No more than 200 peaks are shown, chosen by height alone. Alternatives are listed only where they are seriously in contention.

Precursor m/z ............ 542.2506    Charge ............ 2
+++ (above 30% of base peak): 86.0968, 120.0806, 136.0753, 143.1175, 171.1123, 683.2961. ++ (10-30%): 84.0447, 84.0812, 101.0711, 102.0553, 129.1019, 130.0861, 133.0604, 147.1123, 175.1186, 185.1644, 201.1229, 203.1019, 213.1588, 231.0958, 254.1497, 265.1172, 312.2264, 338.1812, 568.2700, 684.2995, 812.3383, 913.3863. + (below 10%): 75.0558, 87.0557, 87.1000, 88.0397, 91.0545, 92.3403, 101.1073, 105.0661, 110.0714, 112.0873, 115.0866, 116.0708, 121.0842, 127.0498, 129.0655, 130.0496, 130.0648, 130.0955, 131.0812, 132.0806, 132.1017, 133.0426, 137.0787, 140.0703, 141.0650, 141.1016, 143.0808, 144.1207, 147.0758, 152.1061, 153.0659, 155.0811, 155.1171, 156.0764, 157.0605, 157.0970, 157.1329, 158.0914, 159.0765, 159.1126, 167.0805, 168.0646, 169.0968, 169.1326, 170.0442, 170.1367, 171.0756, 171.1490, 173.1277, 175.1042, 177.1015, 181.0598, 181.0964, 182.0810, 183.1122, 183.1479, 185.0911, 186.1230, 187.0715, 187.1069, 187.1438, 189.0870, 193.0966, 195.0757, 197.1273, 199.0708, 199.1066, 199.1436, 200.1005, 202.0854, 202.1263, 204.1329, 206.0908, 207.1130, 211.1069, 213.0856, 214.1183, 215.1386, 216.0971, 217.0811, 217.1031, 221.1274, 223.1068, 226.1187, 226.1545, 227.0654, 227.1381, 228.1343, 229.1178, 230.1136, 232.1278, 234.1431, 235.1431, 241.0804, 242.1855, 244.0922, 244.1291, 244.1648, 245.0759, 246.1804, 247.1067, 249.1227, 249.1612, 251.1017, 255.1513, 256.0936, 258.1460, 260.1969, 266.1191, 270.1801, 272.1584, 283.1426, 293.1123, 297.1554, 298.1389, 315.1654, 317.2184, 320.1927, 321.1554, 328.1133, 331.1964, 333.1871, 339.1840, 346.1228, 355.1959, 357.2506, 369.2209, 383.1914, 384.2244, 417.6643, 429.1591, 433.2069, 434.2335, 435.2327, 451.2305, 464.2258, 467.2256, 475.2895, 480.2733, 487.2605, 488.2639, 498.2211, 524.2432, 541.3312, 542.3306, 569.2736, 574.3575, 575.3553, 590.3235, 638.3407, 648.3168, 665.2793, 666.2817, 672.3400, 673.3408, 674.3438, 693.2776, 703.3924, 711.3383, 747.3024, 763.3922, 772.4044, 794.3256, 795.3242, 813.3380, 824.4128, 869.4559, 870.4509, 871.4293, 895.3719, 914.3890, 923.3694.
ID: GLTEDTEYR (high)
Monoisotopic mass: 1082.4880 Da
Share of listed intensity explained: 58%
Bond coverage: 7 of 8
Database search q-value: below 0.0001
Species: Danio rerio
Neutral mass: 1082.487 Da
Marked peaks: 84.0447 is immonium E-H2O, 86.0968 is immonium L/I, 87.1000 is immonium L/I 13C, 88.0397 is immonium D, 102.0553 is immonium E, 112.0873 is immonium R-NH3, 136.0753 is immonium Y, 137.0787 is immonium Y 13C, 143.1175 is a2, 144.1207 is a2 13C, 158.0914 is y1-NH3, 171.1123 is b2, 175.1186 is y1, 187.1438 is internal LT-CO, 189.0870 is internal DT-CO, 197.1273 is internal LT-H2O, 199.0708 is internal DT-H2O, 203.1019 is internal TE-CO, 213.0856 is internal TE-H2O, 215.1386 is internal LT, 217.0811 is internal DT, 227.0654 is internal ED-H2O, 231.0958 is internal TE, 244.1648 is a3, 245.0759 is internal ED, 254.1497 is b3-H2O, 255.1513 is b3-H2O 13C, 265.1172 is internal EY-CO, 266.1191 is internal EY-CO 13C, 272.1584 is b3, 293.1123 is internal EY, 321.1554 is y2-NH3, 328.1133 is internal TED-H2O, 338.1812 is y2, 339.1840 is y2 13C, 346.1228 is internal TED, 383.1914 is b4-H2O, 467.2256 is y3, 498.2211 is b5-H2O, 568.2700 is y4, 569.2736 is y4 13C, 683.2961 is y5, 684.2995 is y5 13C, 794.3256 is y6-H2O, 795.3242 is y6-H2O 13C, 812.3383 is y6, 813.3380 is y6 13C, 895.3719 is y7-H2O, 913.3863 is y7, 914.3890 is y7 13C

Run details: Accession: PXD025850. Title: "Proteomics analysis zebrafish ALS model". The sample is from Danio rerio. Protein digestion was performed with trypsin. The spectra were recorded on Q Exactive.